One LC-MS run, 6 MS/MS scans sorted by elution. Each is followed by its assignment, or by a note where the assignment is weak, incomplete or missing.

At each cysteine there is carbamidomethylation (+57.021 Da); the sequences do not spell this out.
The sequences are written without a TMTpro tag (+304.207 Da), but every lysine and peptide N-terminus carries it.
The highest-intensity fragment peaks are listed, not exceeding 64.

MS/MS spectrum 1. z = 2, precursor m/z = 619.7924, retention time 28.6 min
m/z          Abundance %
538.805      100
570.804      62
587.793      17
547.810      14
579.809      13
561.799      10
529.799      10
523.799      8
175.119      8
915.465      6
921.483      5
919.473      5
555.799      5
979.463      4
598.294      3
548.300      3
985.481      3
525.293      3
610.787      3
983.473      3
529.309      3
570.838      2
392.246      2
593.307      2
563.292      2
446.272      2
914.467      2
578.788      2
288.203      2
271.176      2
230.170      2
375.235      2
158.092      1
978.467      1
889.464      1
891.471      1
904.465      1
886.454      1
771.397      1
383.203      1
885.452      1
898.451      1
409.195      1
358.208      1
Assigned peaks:
- 158.092: y1-NH3
- 175.119: y1
- 271.176: y2-NH3
- 288.203: y2
- 358.208: y3-NH3
- 375.235: y3
- 392.246: b1
- 446.272: y4
- 529.309: y5-CH4SO
- 548.300: b3-H3PO4
- 570.804: prec-H3PO4^2
- 587.793: prec-CH4SO^2
- 593.307: y5
- 610.787: prec-H2O^2
Putative peptide: SSS(+79.97)M(+15.99)ASLR 0.45; SS(+79.97)SM(+15.99)ASLR 0.45
Localization is not certain.

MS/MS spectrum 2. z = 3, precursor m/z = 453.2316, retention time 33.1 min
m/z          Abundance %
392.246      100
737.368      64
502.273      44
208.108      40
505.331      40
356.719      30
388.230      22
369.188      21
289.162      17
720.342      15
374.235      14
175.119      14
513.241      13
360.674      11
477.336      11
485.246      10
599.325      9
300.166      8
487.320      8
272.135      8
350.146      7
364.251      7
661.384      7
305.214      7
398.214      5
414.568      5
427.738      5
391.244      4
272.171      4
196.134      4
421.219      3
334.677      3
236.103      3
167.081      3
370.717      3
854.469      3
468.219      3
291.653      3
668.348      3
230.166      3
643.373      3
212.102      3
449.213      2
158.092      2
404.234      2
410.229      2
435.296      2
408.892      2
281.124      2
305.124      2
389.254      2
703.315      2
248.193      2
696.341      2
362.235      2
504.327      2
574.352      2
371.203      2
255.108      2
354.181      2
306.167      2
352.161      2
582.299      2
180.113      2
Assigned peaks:
- 158.092: y1-NH3
- 175.119: y1
- 212.102: int(PN)
- 272.135: y2-NH3
- 289.162: y2
- 291.653: y5-NH3^2
- 300.166: y5^2
- 305.214: cleaved tag
- 334.677: y6-H3PO4^2
- 364.251: a1
- 371.203: y3-NH3
- 388.230: y3
- 392.246: b1
- 477.336: a2
- 485.246: y4-NH3
- 487.320: b2-H2O
- 502.273: y4
- 505.331: b2
- 574.352: b3-H2O
- 582.299: y5-NH3
- 599.325: y5
- 661.384: b4-H3PO4
- 668.348: y6-H3PO4
Putative peptide: SISS(+79.97)PNVNR 0.90; SIS(+79.97)SPNVNR 0.10
Localization is not certain.

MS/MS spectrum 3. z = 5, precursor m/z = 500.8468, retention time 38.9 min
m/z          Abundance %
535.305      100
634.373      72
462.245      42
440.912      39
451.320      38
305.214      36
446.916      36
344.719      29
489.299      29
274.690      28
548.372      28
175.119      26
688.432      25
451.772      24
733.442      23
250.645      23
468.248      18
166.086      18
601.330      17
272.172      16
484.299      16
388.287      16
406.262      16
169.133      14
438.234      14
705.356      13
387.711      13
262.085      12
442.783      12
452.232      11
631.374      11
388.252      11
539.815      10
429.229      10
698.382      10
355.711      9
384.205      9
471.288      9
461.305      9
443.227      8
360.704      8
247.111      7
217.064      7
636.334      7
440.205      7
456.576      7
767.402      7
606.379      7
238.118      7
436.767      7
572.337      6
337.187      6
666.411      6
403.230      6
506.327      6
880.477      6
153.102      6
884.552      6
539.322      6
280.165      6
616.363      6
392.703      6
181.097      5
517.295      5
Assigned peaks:
- 274.690: y2^2
- 305.214: cleaved tag
- 344.719: y4-H3PO4^2
- 406.262: b1
- 442.783: y6-H3PO4^2
- 451.320: y1
- 517.295: b2-H2O
- 535.305: b2
- 548.372: y2
- 606.379: a3
- 616.363: b3-H2O
- 634.373: b3
- 688.432: y4-H3PO4
- 733.442: b4
- 880.477: b5
- 884.552: y6-H3PO4
Putative peptide: TEVVM(+15.99)NSQQT(+79.97)PVGT(+79.97)PK 0.65; TEVVM(+15.99)NS(+79.97)QQTPVGT(+79.97)PK 0.30
Localization is not certain.

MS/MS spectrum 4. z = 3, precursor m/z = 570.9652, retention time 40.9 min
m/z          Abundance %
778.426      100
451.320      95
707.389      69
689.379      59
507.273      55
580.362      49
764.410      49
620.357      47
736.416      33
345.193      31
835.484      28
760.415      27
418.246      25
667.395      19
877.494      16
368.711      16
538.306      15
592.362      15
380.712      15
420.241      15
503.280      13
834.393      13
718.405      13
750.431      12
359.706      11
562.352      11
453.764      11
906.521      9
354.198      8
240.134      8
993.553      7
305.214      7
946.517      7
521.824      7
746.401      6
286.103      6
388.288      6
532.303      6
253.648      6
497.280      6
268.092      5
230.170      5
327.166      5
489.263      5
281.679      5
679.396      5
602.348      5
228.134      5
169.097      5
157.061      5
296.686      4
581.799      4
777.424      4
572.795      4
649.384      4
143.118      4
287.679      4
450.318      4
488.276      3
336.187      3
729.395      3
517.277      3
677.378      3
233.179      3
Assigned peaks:
- 281.679: y2-H2O^2
- 305.214: cleaved tag
- 368.711: y4-H3PO4^2
- 418.246: y5-H3PO4^2
- 420.241: b1
- 451.320: y1
- 453.764: y6-H3PO4^2
- 489.263: b2-H2O
- 497.280: y7-H3PO4^2
- 507.273: b2
- 538.306: prec-H3PO4^3
- 562.352: y2-H2O
- 580.362: y2
- 592.362: a3
- 602.348: b3-H2O
- 620.357: b3
- 649.384: y3-H2O
- 667.395: y3
- 679.396: a4
- 689.379: b4-H2O
- 707.389: b4
- 736.416: y4-H3PO4
- 750.431: a5
- 760.415: b5-H2O
- 778.426: b5
- 834.393: y4
- 835.484: y5-H3PO4
- 877.494: b6
- 906.521: y6-H3PO4
- 946.517: b7-H3PO4
- 993.553: y7-H3PO4
Putative peptide: DSISAVS(+79.97)SEK 0.98

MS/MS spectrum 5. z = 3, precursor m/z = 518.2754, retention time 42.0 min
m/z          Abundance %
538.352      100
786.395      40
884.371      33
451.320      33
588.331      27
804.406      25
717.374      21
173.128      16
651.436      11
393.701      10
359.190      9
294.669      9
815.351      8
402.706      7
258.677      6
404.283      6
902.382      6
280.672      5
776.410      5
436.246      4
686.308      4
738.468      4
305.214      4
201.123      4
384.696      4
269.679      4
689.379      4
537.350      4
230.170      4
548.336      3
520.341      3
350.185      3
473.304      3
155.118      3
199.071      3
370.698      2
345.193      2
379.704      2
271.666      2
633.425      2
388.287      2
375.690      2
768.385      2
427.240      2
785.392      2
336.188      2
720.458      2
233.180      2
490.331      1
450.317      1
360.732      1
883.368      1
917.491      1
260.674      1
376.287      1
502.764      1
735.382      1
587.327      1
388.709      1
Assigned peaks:
- 173.128: int(SL-CO)
- 201.123: int(SL)
- 260.674: y2-H2O^2
- 269.679: y2^2
- 305.214: cleaved tag
- 360.732: y4-H2O^2
- 376.287: a1
- 404.283: b1
- 451.320: y1
- 473.304: b2-H3PO4
- 520.341: y2-H2O
- 538.352: y2
- 588.331: b3-H3PO4
- 633.425: y3-H2O
- 651.436: y3
- 686.308: b3
- 717.374: b4-H3PO4
- 720.458: y4-H2O
- 738.468: y4
- 804.406: b5-H3PO4
- 815.351: b4
- 884.371: b5-H2O
- 902.382: b5
- 917.491: b6-H3PO4
Putative peptide: VS(+79.97)DESLSK 0.99

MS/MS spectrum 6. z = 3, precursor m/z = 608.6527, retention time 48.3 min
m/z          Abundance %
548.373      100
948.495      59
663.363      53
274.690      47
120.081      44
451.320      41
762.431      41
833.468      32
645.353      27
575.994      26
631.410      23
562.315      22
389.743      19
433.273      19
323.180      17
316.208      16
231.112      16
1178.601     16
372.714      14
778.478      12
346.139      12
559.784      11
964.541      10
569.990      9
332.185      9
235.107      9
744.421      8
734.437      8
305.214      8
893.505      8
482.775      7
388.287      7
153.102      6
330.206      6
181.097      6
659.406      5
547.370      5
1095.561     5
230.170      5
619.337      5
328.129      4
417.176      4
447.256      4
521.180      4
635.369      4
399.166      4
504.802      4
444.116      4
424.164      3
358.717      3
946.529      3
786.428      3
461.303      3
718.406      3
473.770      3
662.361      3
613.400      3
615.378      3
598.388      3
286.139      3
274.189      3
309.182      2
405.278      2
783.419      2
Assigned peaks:
- 120.081: Imm-F
- 274.690: y2^2
- 286.139: int(VAD)
- 305.214: cleaved tag
- 316.208: y3-H3PO4^2
- 389.743: y4-H3PO4^2
- 405.278: a1
- 433.273: b1
- 444.116: int(DFT(+79.97))
- 447.256: y5-H3PO4^2
- 451.320: y1
- 482.775: y6-H3PO4^2
- 548.373: y2
- 562.315: b2
- 575.994: prec-H3PO4^3
- 631.410: y3-H3PO4
- 635.369: a3
- 645.353: b3-H2O
- 663.363: b3
- 734.437: a4
- 744.421: b4-H2O
- 762.431: b4
- 778.478: y4-H3PO4
- 833.468: b5
- 893.505: y5-H3PO4
- 948.495: b6
- 964.541: y6-H3PO4
- 1095.561: b7
- 1178.601: b8-H3PO4
Putative peptide: QETVADFT(+79.97)PK 0.99

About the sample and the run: Organism: Homo sapiens. SDS lysis, reduction/alkylation, methanol/chloroform precipitation, Lys-C/trypsin digestion, Fe-NTA phosphopeptide enrichment, TMTpro 18plex labelling, high-pH reversed-phase fractionation into 24 fractions, LC-MS/MS on Orbitrap Ascend. The sample: run type: fraction series; extract: Fe-NTA phosphopeptide enrichment; fraction: 2. Peptides were produced with trypsin as the protease. MS instrument: Orbitrap Ascend | fragmentation: HCD.